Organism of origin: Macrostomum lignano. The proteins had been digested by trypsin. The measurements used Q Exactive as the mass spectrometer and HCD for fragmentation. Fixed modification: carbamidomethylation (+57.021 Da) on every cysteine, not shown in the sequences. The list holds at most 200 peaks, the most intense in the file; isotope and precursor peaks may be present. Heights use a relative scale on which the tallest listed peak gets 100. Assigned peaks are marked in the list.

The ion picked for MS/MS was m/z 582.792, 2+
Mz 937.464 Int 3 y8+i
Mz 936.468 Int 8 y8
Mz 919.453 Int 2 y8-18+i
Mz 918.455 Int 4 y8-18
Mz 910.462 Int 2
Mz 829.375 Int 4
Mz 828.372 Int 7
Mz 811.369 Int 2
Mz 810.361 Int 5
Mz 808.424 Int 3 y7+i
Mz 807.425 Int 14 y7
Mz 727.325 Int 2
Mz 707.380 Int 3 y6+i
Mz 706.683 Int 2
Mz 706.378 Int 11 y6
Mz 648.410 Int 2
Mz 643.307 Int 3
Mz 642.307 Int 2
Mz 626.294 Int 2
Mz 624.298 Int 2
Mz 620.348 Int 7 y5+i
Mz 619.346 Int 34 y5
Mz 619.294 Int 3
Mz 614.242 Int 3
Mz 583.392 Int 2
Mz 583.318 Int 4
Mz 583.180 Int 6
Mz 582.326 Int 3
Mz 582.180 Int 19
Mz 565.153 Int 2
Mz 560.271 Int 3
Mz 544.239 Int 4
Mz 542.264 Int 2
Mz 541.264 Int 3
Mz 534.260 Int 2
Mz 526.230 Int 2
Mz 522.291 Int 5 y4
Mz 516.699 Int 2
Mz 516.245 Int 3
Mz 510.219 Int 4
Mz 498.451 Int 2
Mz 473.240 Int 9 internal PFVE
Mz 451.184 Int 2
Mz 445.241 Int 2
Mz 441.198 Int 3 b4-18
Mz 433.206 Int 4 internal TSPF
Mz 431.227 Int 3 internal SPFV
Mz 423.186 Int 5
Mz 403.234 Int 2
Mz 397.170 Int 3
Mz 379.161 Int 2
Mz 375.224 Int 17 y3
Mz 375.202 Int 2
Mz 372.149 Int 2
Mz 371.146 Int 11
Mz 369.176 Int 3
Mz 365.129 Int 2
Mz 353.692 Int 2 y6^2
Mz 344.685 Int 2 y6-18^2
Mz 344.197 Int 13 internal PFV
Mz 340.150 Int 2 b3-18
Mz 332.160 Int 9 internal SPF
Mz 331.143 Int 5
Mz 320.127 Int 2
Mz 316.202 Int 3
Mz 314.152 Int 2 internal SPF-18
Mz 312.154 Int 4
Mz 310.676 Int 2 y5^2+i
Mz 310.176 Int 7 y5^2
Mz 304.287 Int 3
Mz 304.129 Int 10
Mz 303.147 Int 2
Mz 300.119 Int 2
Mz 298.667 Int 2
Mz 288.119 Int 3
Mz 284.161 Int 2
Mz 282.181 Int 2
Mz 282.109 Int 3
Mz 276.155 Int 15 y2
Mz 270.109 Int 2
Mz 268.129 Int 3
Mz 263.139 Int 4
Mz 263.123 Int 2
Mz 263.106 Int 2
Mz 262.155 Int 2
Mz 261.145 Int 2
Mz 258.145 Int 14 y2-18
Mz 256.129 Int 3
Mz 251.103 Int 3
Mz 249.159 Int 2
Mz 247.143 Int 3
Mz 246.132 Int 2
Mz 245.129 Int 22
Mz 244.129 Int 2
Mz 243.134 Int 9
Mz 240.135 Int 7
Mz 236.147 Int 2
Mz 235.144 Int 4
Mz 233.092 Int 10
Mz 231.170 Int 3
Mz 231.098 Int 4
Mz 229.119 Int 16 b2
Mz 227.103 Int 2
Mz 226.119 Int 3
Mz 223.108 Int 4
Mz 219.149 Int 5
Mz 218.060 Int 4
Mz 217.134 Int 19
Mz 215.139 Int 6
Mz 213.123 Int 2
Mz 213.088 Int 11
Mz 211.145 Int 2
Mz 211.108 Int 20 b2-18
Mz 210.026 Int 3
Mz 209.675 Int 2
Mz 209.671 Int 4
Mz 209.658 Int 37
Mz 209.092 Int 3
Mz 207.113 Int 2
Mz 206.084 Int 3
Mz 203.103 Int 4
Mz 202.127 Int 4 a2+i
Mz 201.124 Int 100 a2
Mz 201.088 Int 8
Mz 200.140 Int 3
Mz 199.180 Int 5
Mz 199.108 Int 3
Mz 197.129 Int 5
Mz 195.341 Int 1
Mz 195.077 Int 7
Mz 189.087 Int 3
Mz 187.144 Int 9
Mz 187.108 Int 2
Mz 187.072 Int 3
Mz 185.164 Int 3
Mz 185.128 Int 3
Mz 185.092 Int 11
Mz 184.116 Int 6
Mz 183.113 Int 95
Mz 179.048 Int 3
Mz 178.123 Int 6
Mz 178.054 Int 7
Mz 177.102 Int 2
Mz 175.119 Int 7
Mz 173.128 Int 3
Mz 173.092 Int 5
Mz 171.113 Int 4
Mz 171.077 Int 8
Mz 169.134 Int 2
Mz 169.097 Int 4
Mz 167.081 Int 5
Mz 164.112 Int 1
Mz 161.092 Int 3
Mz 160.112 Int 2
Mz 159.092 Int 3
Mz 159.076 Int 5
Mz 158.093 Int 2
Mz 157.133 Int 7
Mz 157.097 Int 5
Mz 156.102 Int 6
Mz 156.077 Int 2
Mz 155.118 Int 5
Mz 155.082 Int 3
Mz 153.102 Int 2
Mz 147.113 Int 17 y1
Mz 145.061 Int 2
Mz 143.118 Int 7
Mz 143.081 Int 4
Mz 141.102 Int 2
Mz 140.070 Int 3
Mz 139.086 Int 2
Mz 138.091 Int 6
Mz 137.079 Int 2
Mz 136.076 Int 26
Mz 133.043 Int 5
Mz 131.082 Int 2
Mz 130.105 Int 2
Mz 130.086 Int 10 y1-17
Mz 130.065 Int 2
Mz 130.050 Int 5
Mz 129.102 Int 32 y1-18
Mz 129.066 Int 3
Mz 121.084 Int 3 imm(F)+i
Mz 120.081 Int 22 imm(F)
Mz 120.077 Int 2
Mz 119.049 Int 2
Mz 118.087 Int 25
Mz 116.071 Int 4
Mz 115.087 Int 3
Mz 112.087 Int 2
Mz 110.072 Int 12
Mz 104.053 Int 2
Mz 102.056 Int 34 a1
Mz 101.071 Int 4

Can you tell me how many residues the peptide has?
10 residues in total.

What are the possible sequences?
* EVETSPFVEK	99%

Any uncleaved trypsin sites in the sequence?
No.

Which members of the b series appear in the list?
b2.

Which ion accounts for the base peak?
m/z 201.124 represents a2, namely the first 2 residues (EV), charge 1+, minus CO.